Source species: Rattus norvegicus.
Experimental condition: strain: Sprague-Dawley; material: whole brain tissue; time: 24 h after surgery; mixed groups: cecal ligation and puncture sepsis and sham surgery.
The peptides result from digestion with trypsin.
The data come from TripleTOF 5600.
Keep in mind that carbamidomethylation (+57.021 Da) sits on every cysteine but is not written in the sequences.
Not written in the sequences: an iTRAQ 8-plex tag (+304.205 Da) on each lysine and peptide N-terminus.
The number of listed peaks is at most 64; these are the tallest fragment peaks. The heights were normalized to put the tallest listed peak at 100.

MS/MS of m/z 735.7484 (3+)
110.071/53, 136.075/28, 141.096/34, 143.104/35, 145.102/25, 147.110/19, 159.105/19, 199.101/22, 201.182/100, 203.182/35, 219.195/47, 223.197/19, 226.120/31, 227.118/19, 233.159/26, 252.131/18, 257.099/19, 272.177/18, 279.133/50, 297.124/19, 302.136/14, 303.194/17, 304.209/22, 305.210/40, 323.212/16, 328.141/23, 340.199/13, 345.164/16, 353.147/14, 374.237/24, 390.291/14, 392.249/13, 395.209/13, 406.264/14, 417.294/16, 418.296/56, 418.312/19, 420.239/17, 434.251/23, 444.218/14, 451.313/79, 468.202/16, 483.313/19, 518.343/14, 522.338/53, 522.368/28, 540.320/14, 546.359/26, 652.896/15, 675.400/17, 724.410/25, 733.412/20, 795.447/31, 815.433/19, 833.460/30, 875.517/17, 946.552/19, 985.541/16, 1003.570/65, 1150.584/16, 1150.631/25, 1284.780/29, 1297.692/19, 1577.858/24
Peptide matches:
  IQEGTLGFFIASDAK - 99%
Elemental formula: C87[13C]14H161N23[15N]2O29
Error: -3.1 ppm
Explained intensity: 27%
Cleavages seen: 11 of 14
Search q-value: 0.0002
Species: Rattus norvegicus
Measured neutral mass: 2204.223 Da
Order not shown by the fragments: G4-T5, S12-A14
Peak annotations: 451.313 [y1], 724.410 [y4], 795.447 [y5], 418.296 [b1], 546.359 [b2], 675.400 [b3], 833.460 [b5], 946.552 [b6], 1003.570 [b7], 1150.631 [b8], 1297.692 [b9], 985.541 [b7-H2O], 305.210 [intact tag]